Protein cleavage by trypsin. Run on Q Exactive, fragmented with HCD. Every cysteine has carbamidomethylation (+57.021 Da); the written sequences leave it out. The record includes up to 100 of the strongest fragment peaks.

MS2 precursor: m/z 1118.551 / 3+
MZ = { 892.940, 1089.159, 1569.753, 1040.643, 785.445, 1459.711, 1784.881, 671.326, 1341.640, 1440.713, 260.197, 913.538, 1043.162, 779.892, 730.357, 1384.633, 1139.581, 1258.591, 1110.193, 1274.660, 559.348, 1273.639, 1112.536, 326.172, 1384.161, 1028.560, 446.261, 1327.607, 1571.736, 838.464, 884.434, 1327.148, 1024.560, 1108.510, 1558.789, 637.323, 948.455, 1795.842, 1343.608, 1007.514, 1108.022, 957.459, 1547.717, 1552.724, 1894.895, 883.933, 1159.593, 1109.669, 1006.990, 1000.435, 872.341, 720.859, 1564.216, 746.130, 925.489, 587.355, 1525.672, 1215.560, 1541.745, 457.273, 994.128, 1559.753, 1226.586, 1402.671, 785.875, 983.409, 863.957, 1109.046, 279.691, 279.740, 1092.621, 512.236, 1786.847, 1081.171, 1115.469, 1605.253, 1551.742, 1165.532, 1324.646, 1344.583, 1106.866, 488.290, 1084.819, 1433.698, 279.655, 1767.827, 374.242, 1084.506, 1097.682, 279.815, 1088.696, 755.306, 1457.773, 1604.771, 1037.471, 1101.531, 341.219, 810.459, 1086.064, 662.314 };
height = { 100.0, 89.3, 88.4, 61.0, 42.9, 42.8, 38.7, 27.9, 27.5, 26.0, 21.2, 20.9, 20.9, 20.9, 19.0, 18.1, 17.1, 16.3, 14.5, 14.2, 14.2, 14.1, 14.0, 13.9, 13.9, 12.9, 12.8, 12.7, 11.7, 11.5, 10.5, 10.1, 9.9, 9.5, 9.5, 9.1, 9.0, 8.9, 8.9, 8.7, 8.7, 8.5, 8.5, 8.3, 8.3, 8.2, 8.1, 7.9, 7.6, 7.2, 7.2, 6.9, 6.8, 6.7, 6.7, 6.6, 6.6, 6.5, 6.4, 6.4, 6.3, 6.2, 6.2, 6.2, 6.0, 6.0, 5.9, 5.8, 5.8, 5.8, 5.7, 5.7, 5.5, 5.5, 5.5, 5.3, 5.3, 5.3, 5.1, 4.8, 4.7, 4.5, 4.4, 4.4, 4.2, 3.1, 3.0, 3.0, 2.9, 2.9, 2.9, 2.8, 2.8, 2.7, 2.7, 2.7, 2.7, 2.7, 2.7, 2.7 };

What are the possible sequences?
IIFNVNHSVDSDVEPEVGENMDKPELGELK
Confidence: 0.90

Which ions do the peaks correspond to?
[(892.940, "y16++"), (1569.753, "b14"), (785.445, "y7"), (1459.711, "y13"), (1784.881, "y16"), (671.326, "b12++"), (1341.640, "b12"), (1440.713, "b13"), (260.197, "y2"), (913.538, "y8"), (1043.162, "y28+++"), (779.892, "y14++"), (730.357, "y13++"), (1139.581, "b10"), (1258.591, "y23++"), (559.348, "y5"), (1273.639, "y11"), (1112.536, "precursor-H2O+++"), (326.172, "internal VEP"), (1384.161, "y25++"), (1028.560, "y9"), (446.261, "y4"), (838.464, "b7"), (884.434, "y16-NH3++"), (1024.560, "b9"), (1558.789, "y14"), (637.323, "y11++"), (948.455, "y17-H2O++"), (1795.842, "b16"), (1007.514, "b9-NH3"), (1108.022, "y20++"), (957.459, "y17++"), (1547.717, "b28++"), (1552.724, "b14-NH3"), (1894.895, "b17"), (883.933, "y16-H2O++"), (1159.593, "y10"), (1006.990, "y18++"), (720.859, "b13++"), (1564.216, "y28++"), (925.489, "b8"), (587.355, "b5"), (1541.745, "y14-NH3"), (457.273, "y8++"), (994.128, "y27+++"), (1402.671, "y12"), (512.236, "internal PEVGE"), (1551.742, "b14-H2O"), (1165.532, "y21++"), (488.290, "b4"), (1433.698, "y26++"), (1767.827, "y16-NH3"), (374.242, "b3"), (810.459, "a7"), (662.314, "b12-H2O++")]